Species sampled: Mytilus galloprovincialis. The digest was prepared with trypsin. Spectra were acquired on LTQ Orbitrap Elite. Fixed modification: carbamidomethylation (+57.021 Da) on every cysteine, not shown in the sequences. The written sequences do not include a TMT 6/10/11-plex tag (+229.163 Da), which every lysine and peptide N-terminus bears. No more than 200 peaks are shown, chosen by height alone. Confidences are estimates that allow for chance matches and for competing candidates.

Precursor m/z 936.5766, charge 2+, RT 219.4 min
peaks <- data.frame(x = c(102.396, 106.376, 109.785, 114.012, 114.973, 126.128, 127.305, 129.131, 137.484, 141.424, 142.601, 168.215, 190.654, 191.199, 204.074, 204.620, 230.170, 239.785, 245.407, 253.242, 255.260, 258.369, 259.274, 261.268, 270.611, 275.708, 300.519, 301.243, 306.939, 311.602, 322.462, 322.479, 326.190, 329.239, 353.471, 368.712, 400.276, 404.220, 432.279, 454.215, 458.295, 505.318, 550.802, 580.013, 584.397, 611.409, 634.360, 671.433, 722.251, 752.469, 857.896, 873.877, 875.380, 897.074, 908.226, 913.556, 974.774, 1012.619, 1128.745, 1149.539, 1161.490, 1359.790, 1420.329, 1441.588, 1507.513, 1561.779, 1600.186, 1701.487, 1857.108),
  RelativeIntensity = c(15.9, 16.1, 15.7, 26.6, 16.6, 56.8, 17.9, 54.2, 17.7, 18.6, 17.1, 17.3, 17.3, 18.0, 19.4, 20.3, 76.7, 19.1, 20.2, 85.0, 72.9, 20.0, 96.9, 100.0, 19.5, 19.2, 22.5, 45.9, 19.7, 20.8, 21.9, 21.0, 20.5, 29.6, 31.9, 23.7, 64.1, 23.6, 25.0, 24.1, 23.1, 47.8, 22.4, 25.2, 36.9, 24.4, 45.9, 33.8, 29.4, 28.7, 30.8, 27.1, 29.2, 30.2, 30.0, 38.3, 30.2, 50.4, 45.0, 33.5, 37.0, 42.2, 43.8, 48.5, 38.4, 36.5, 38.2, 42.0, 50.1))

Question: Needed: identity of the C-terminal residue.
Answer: K = lysine.

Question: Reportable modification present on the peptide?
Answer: Negative.

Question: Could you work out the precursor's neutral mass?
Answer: 1871.139 Da, from (m/z − 1.00728) × 2.

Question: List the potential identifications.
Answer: VAIASLEVLLEEK (0.99)

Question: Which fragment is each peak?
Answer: [(126.128, "reporter ion"), (129.131, "reporter ion"), (230.170, "intact tag"), (301.243, "a1"), (329.239, "b1"), (400.276, "b2"), (505.318, "y2"), (584.397, "b4"), (634.360, "y3"), (671.433, "b5"), (913.556, "b7"), (1012.619, "b8"), (1359.790, "y10")]

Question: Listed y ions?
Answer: y2, y3 and y10.